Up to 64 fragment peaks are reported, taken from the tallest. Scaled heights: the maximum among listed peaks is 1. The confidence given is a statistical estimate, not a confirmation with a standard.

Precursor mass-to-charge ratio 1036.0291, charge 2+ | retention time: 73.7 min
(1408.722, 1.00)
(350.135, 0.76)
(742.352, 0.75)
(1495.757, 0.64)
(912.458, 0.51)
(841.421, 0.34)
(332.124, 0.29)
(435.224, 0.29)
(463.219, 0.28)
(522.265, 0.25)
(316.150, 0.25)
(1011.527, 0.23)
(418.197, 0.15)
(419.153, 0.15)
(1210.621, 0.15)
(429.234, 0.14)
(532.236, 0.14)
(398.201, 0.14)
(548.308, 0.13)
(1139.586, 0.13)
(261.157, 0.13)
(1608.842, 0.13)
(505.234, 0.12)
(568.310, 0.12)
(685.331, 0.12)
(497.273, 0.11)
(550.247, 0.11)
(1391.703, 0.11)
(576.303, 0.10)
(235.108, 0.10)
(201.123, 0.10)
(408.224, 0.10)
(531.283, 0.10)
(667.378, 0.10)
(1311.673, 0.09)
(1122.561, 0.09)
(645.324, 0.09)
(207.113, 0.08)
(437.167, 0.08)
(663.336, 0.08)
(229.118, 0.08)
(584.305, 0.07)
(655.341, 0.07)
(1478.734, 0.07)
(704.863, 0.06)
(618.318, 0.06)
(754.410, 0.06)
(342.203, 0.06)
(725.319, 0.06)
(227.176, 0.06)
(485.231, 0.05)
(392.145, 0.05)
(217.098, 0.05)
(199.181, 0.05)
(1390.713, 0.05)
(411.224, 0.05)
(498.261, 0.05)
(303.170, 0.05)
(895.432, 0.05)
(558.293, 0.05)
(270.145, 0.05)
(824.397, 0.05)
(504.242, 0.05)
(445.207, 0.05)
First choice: FSDLLSPTAQVAVGYNFNK 0.99
Monoisotopic mass: 2070.0422 Da
Precursor error: +0.7 ppm
Matched intensity: 85%
Protein's organism: Segatella baroniae
Measured neutral mass: 2070.044 Da
Stretches of unproven order: F1-S2, N18-K19
Assignments: 199.181 -> internal-LL-CO, 201.123 -> internal-LS, 207.113 -> a2, 217.098 -> b2-H2O, 227.176 -> internal-LL, 229.118 -> internal-DL, 235.108 -> b2, 261.157 -> y2, 270.145 -> internal-PTA, 316.150 -> internal-SDL, 332.124 -> b3-H2O, 342.203 -> internal-DLL, 350.135 -> b3, 398.201 -> internal-PTAQ, 408.224 -> y3, 429.234 -> internal-SDLL, 435.224 -> a4, 445.207 -> b4-H2O, 463.219 -> b4, 497.273 -> internal-PTAQV, 522.265 -> y4, 548.308 -> a5, 558.293 -> b5-H2O, 568.310 -> internal-PTAQVA, 576.303 -> b5, 645.324 -> b6-H2O, 663.336 -> b6, 685.331 -> y5, 704.863 -> y13++, 725.319 -> y6-NH3, 742.352 -> y6, 824.397 -> y7-NH3, 841.421 -> y7, 895.432 -> y8-NH3, 912.458 -> y8, 1011.527 -> y9, 1122.561 -> y10-NH3, 1139.586 -> y10, 1210.621 -> y11, 1311.673 -> y12, 1390.713 -> y13-H2O, 1391.703 -> y13-NH3, 1408.722 -> y13, 1478.734 -> y14-NH3, 1495.757 -> y14, 1608.842 -> y15

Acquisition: The sample under study is from Segatella baroniae B14. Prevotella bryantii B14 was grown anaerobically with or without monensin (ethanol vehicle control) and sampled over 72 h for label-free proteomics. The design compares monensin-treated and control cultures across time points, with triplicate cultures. Conditions of this sample: strain: B14; material: cells; medium: M2-B. Peptides were produced with trypsin as the protease. The measurements used Q Exactive HF as the mass spectrometer and HCD for fragmentation.